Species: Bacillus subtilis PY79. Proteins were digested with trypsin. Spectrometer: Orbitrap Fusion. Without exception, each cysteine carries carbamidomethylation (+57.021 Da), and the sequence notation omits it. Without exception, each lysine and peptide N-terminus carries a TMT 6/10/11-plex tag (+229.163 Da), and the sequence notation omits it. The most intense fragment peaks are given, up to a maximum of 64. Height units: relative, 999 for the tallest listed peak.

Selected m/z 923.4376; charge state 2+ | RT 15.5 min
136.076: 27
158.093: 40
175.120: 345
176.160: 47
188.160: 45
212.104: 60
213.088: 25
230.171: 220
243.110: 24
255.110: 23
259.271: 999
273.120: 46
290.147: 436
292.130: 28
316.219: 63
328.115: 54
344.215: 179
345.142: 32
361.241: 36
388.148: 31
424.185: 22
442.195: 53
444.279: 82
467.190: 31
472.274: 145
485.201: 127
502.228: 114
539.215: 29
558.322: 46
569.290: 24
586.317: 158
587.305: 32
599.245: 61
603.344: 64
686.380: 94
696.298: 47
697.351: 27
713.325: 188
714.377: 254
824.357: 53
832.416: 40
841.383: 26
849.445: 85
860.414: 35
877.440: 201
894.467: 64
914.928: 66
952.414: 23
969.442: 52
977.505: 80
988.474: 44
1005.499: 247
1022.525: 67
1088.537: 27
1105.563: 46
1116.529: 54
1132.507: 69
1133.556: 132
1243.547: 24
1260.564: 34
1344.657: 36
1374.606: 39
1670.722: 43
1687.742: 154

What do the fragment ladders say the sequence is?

For precursor m/z 923.4376 and charge 2+: neutral mass 1844.861 Da.

Starting from water plus a proton (19.018), the y series reads from the C-terminus:
y1 175.120: +156.102 = R
y2 290.147: +115.027 = D
y4 502.228: +212.081 = a mass that would fit D + P
y6 713.325: +211.097 = a mass that would fit N + P
y7 841.383: +128.058 = Q
y8 969.442: +128.059 = Q
y9 1132.507: +163.065 = Y
y10 1260.564: +128.057 = Q
y11 1374.606: +114.042 = N
Whole peptide (MH+) minus the last y ion: 471.26 = a mass that would fit N + Q, after taking off the terminal +229.16

The b series is read from the N-terminus and starts from a proton (1.007):
b1 344.215: +343.208 = N with the terminal +229.16
b2 472.274: +128.059 = Q
b3 586.317: +114.043 = N
b4 714.377: +128.060 = Q
b5 877.440: +163.063 = Y
b6 1005.499: +128.059 = Q
b7 1133.556: +128.057 = Q
b9 1344.657: +211.101 = a mass that would fit N + P

That gives NQNQYQQ{211.101}{212.081}DR; these steps do not settle the rest.

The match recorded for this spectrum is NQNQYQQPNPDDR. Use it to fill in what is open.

The gap of 211.101 is PN, calculated 211.096.
The gap of 212.081 is PD, calculated 212.080.
The whole peptide comes to 1844.860 Da, against 1844.861 measured.

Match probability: 99%
Explained peaks: 136.076: imm Y, 158.093: y1-NH3, 175.120: y1, 212.104: internal PN, 213.088: internal PD, 230.171: intact tag, 243.110: internal QN, 273.120: y2-NH3, 290.147: y2, 292.130: internal QY, 316.219: a1, 328.115: internal PDD, 344.215: b1, 388.148: y3-NH3, 424.185: internal PNPD, 444.279: a2, 472.274: b2, 485.201: y4-NH3, 502.228: y4, 539.215: internal PNPDD, 558.322: a3, 569.290: b3-NH3, 586.317: b3, 599.245: y5-NH3, 686.380: a4, 696.298: y6-NH3, 697.351: b4-NH3, 713.325: y6, 714.377: b4, 824.357: y7-NH3, 841.383: y7, 849.445: a5, 860.414: b5-NH3, 877.440: b5, 914.928: prec-NH3 2+, 952.414: y8-NH3, 969.442: y8, 977.505: a6, 988.474: b6-NH3, 1005.499: b6, 1105.563: a7, 1116.529: b7-NH3, 1132.507: y9, 1133.556: b7, 1243.547: y10-NH3, 1260.564: y10, 1344.657: b9, 1374.606: y11